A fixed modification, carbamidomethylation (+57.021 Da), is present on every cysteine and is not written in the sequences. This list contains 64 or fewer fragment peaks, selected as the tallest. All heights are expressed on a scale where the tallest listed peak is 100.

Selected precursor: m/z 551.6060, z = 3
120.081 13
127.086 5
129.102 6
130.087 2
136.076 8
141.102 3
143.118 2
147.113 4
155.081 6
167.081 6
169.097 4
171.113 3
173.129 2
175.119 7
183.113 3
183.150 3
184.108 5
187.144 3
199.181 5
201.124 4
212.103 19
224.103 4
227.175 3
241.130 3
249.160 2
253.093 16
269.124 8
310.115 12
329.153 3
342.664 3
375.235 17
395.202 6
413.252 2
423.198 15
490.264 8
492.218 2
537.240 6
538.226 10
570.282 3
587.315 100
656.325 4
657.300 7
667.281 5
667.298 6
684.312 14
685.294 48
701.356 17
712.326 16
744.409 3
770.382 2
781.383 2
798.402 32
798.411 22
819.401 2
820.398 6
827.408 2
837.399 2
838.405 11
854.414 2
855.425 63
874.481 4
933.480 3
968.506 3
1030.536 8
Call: DHGIN[Deamidated]FIGPNPDSIR
Estimated probability: 0.80
Other contenders: DHGINFIGPNPDSIR isolated at M+1 (0.15)
Measured neutral mass: 1651.796 Da
Peak identities (first sequence): 587.315 is y5, 855.425 is y8, 685.294 is b6, 798.411 is y7, 212.103 is b4^2, 701.356 is y6, 375.235 is y3, 253.093 is b2, 423.198 is b4, 120.081 is immonium F, 310.115 is b3, 838.405 is y8-NH3, 538.226 is b5, 490.264 is y4, 269.124 is int GPN, 175.119 is y1, 657.300 is a6, 395.202 is a4, 155.081 is int GP, 667.281 is b6-H2O, 127.086 is int GP-CO, 201.124 is int SI, 171.113 is int GI, 183.113 is int SI-H2O, 173.129 is int SI-CO, 143.118 is int GI-CO, 781.383 is y7-NH3

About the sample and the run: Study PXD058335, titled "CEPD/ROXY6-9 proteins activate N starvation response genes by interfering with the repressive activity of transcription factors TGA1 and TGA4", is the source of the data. The sample was obtained from Arabidopsis thaliana. Recorded for this sample: strain: Col-0; material: root; treatment: biotin 150 µM, 1 h; extract: streptavidin pull-down of biotinylated proteins. Enzyme: trypsin. The experiment used Q Exactive HF as its mass spectrometer. Fragments with a clear isotope pattern were recalculated as singly charged ions.